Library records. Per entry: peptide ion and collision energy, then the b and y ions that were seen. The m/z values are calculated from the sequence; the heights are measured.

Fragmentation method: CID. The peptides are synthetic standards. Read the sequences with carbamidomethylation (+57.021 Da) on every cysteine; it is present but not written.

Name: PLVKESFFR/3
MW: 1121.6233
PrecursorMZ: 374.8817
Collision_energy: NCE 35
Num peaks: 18
175.119 5 y1
211.144 14 b2
219.657 1 b4++
235.132 3 y3++
278.648 1 y4++
284.179 8 b5++
310.213 4 b3
322.187 17 y2
327.695 5 b6++
401.229 2 b7++
407.216 21 y6++
438.307 3 b4
456.751 100 y7++
469.256 10 y3
513.293 55 y8++
556.288 16 y4
685.330 18 y5
813.425 3 y6

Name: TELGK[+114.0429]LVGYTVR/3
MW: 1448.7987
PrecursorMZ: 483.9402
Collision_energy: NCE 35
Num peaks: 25
231.098 30 b2
269.653 3 y4++
274.187 3 y2
298.164 2 y5++
322.174 1 b5++
344.182 6 b3
347.698 13 y6++
375.235 12 y3
378.716 7 b6++
401.203 2 b4
404.240 4 y7++
428.250 49 b7++
456.761 9 b8++
525.309 4 y8++
538.298 21 y4
553.819 24 y9++
588.817 2 b10++
595.320 100 y5
610.362 94 y10++
643.341 6 b5
674.883 3 y11++
694.388 9 y6
756.425 11 b6
807.472 2 y7
855.493 4 b7

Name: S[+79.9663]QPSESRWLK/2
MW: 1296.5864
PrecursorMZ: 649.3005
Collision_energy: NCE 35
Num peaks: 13
260.197 1 y2
296.064 3 b2
446.276 3 y3
501.772 100 y8++
565.801 23 y9++
609.192 4 b5
689.409 7 y5
818.452 3 y6
852.325 1 b7
905.484 6 y7
1002.537 19 y8
1038.404 2 b8
1151.488 4 b9

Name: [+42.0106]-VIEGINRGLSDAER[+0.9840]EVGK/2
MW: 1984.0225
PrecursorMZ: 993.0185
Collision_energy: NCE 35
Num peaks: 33
303.203 6 y3
384.213 2 b3
432.245 68 y4
441.234 6 b4
541.304 2 b10++
552.780 2 y10++
554.318 6 b5
589.330 9 y5
659.341 1 y12++
698.857 8 b13++
716.363 4 y13++
718.373 4 y6
772.905 3 y14++
789.410 40 y7
801.416 24 y15++
824.462 14 b7
841.921 23 b15++
865.937 2 y16++
881.484 20 b8
904.437 3 y8
922.479 5 y17++
994.568 5 b9
1081.600 19 b10
1161.575 5 y11
1196.627 100 b11
1267.664 28 b12
1396.707 38 b13
1431.719 1 y13
1544.803 4 y14
1553.792 8 b14
1682.834 12 b15
1781.903 15 b16
1838.924 2 b17

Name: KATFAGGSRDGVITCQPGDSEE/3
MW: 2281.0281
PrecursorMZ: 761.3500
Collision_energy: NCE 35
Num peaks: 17
364.135 2 y3
496.251 1 b10++
574.296 7 b12++
630.838 19 b13++
633.336 36 b7
681.362 9 b14++
720.367 1 b8
825.407 100 b16++
873.933 4 b17++
902.444 2 b18++
921.325 4 y8
959.957 22 b19++
1003.473 13 b20++
1022.373 12 y9
1067.995 23 b21++
1077.474 3 y21++
1135.457 3 y10

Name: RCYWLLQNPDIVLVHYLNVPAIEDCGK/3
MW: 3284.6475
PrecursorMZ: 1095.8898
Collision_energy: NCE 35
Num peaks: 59
333.644 1 b4++
364.165 6 y3
396.681 2 y7++
479.192 6 y4
480.202 5 b3
510.758 2 b7++
567.779 3 b8++
608.234 10 y5
666.282 5 b4
673.819 3 b10++
689.837 2 y12++
721.319 13 y6
730.361 12 b11++
758.367 19 y13++
779.366 18 b5
779.895 21 b12++
792.356 5 y7
807.901 7 y14++
836.437 14 b13++
864.443 7 y15++
885.972 10 b14++
889.408 100 y8
892.450 8 b6
913.977 3 y16++
954.501 30 b15++
970.519 19 y17++
988.477 17 y9
1020.508 20 b7
1028.033 5 y18++
1036.033 64 b16++
1076.559 5 y19++
1102.520 4 y10
1133.580 3 y20++
1134.551 25 b8
1149.596 48 b18++
1197.610 5 y21++
1199.130 100 b19++
1215.604 46 y11
1231.604 3 b9
1247.657 3 b20++
1283.175 11 b21++
1310.694 2 y23++
1339.717 17 b22++
1346.631 26 b10
1378.667 42 y12
1404.239 8 b23++
1459.715 7 b11
1461.752 26 b24++
1485.265 2 y25++
1515.726 41 y13
1541.767 8 b25++
1558.783 8 b12
1565.280 3 y26++
1570.278 7 b26++
1614.794 11 y14
1671.868 9 b13
1727.879 3 y15
1770.936 29 b14
1826.947 2 y16

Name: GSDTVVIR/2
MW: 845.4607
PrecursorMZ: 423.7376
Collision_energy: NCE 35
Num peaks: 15
145.061 7 b2
175.119 15 y1
243.674 2 y4++
260.088 19 b3
288.203 22 y2
351.711 4 y6++
361.135 26 b4
387.271 100 y3
395.227 11 y7++
460.204 50 b5
486.340 37 y4
559.272 13 b6
587.388 28 y5
672.356 12 b7
702.414 19 y6

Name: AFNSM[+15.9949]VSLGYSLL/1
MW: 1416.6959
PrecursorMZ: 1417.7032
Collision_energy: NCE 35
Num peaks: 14
567.223 8 b5
665.387 7 y6
666.292 12 b6
752.419 16 y7
753.324 9 b7
851.487 13 y8
866.408 32 b8
923.429 15 b9
998.523 7 y9
1085.555 7 y10
1086.492 100 b10
1173.525 44 b11
1199.598 12 y11
1286.609 85 b12